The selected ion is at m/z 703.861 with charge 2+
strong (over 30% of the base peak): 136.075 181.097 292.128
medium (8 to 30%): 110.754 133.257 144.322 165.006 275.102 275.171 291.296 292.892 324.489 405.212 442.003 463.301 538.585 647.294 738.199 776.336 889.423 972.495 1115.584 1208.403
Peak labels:
* 275.17 = y2
* 647.29 = y5
* 776.34 = y6
* 889.42 = y7
* 1115.58 = y9
* 292.13 = b2
* 405.21 = b3
* 275.10 = b2-NH3
* 136.08 = imm Y
Proposed sequence: YQLLIEEENQK
P(correct): 99%
Modifications: none | Formula: C62H99N15O22 | Calculated mass: 1405.7089 Da | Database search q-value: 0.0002 | Precursor neutral mass: 1405.707 Da | Order not shown by the fragments: Y1-Q2, E7-N9, Q10-K11

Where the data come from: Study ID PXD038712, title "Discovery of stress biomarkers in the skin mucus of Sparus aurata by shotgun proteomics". Biological source: Sparus aurata. Experimental condition: material: skin mucus; treatment: hypoxia. Digest: trypsin. These spectra were measured on Q Exactive.